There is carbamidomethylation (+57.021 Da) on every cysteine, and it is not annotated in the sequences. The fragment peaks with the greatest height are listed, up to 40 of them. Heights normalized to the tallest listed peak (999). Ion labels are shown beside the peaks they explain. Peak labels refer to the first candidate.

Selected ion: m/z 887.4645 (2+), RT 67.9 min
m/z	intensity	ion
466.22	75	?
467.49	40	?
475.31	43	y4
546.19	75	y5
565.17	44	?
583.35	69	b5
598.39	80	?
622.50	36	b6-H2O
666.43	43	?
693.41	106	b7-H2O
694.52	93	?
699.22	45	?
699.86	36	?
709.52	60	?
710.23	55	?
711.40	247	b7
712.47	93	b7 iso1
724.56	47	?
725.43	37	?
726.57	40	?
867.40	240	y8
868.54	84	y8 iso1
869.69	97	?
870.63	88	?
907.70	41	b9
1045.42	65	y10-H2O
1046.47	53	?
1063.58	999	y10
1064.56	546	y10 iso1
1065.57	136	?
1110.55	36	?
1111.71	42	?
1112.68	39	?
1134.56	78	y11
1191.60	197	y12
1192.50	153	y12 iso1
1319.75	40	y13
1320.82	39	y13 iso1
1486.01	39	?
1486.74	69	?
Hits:
- LLLDQGAPVGTYADNAR (99%)
Elemental formula: C77H124N22O26 | Mass error: +4.9 ppm | Explained intensity: 71% | Bonds covered: 7 of 16 | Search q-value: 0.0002 | Source protein: Long-chain-fatty-acid--CoA ligase (MXAN_2959, Q1D855) | Location: 532-548 | Order not shown by the fragments: L1-D4, P8-V9, G10-Y12, D14-R17

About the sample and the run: The sample comes from Myxococcus xanthus DK 1622. Conditions of this sample: strain: DK1622; material: colony cells from interaction zone; medium: CTT agar (1.5%); pairing: wild type with wild type (non-boundary); genotype: wild type. Proteins were subjected to digestion with trypsin. The mass spectrometer used was LTQ Orbitrap Velos, with CID as the fragmentation method. MS2 resolution: low (0.5 m/z tolerance).